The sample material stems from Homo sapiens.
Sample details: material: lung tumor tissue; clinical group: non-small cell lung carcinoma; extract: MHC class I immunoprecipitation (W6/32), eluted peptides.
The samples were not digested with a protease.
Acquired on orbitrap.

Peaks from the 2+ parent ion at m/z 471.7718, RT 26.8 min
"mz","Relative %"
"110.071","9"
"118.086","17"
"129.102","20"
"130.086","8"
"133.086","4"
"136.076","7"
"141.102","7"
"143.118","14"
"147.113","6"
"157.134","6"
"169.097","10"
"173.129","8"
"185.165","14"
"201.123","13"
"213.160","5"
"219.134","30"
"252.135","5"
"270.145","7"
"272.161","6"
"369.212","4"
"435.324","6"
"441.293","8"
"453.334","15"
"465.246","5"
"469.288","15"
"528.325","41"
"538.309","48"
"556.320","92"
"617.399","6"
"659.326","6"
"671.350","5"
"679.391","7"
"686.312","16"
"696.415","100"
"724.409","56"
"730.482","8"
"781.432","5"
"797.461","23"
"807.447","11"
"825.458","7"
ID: RLAGASPATV, high, 90%
Modifications: none; Molecular formula: C40H71N13O13; Theoretical neutral mass: 941.5294 Da; Precursor mass error: -0.4 ppm; Share of listed intensity explained: 74%; Cleavages seen: 4 of 9; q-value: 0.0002; Protein: Protein flightless-1 homolog (FLII, Q13045); Protein positions: 401-410; Protein's organism: Homo sapiens; Order not fixed by the main ion series: R1-A5, P7-A8
Identified fragments: y(1) 118.086, internal PA-CO 141.102, internal PA 169.097, y(2)-H2O 201.123, y(2) 219.134, internal PAT-H2O 252.135, internal PAT 270.145, y(3)-H2O 272.161, y(4)-H2O 369.212, a(5) 441.293, b(5) 469.288, a(6) 528.325, b(6)-H2O 538.309, b(6) 556.320, a(8) 696.415, b(8) 724.409, a(9) 797.461, b(9)-H2O 807.447, b(9) 825.458